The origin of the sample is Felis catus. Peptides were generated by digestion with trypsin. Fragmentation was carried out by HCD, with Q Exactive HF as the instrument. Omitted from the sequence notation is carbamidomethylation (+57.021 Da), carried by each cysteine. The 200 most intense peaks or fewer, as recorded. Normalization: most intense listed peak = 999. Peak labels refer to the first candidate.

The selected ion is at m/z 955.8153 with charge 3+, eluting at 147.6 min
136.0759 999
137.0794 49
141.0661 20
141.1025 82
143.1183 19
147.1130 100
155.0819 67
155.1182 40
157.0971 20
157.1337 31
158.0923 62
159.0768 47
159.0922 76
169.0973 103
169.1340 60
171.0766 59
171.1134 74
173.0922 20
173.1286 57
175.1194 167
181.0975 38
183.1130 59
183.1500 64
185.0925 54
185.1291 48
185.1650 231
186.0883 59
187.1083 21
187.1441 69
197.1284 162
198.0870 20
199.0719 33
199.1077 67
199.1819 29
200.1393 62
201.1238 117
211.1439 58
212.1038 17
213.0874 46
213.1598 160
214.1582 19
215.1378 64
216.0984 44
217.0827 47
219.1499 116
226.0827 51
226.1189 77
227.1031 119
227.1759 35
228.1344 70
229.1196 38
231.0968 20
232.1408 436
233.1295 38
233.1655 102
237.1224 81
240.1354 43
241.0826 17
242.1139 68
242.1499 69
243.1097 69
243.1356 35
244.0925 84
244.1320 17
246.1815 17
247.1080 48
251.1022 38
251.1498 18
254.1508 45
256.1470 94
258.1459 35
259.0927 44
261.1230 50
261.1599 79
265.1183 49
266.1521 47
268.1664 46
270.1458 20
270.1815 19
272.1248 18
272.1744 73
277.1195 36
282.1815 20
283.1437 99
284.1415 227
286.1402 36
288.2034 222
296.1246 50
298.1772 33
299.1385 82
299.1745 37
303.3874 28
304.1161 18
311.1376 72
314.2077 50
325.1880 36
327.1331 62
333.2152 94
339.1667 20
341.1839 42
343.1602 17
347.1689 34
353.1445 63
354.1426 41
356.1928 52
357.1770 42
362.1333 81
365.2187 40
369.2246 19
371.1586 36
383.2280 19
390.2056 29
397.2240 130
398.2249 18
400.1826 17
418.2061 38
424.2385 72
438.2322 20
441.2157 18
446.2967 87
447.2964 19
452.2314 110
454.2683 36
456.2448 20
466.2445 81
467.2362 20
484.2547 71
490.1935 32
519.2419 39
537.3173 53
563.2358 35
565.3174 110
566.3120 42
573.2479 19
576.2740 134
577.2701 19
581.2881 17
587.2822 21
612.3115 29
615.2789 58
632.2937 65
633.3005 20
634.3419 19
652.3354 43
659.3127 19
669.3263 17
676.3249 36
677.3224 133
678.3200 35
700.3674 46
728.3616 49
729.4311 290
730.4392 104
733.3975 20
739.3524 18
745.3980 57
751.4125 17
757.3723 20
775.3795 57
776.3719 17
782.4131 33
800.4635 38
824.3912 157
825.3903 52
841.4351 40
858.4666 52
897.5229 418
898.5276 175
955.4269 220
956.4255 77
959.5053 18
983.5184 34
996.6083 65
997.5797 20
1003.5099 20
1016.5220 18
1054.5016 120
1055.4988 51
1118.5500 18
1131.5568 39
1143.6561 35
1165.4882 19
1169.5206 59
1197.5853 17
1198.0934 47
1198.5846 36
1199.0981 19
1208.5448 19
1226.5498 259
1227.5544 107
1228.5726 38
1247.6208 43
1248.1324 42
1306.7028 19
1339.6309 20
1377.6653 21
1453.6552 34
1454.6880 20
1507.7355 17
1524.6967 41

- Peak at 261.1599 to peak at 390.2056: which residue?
  gap=129.0457; residue=glutamate (E); residue mass=129.0426

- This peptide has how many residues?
  It has 27 residues.

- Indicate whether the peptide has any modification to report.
  Modifications to report: none.

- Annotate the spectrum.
  175.1194 [y1 +R], 232.1408 [y2 +G], 347.1689 [y3 +D], 418.2061 [y4 +A], 576.2740 [y6 +GT], 677.3224 [y7 +T], 339.1667 [y7(2+)], 824.3912 [y8 +F], 1054.5016 [y10 +VM], 1169.5206 [y11 +D], 1226.5498 [y12 +G], 1339.6309 [y13 +I], 261.1599 [b2 +LF], 390.2056 [b3 +E], 858.4666 [b7], 158.0923 [y1-NH3], 659.3127 [y7-H2O], 519.2419 [y10-NH3(2+)], 1208.5448 [y12-H2O], 615.2789 [b5-NH3], 728.3616 [b6-NH3], 233.1655 [a2], 244.0925 [int(ADG)], 268.1664 [int(IGP)], 272.1248 [int(GDV)], 286.1402 [int(IGD)], 299.1745 [int(IAN)], 356.1928 [int(NQL)], 371.1586 [int(GPES)], 400.1826 [int(NIGD)], 678.3200 [y7+i], 825.3903 [y8+i], 1055.4988 [y10+i], 1227.5544 [y12+i]

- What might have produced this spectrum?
  LFENQLIGPESIANIGDVMFTGTADGR
Confidence in the match: 99%
Likely interfering peptide: IVTSASTDLQDYTYYFVPAPWLSVK/3 at m/z 955.48, with 147.1130 [y1], 213.1598 [b2], 246.1815 [y2], 314.2077 [b3], 333.2152 [y3], 446.2967 [y4], 729.4311 [y6], 775.3795 [b8], 800.4635 [y7], 897.5229 [y8], 1016.5220 [b10], 1131.5568 [b11], 1143.6561 [y10]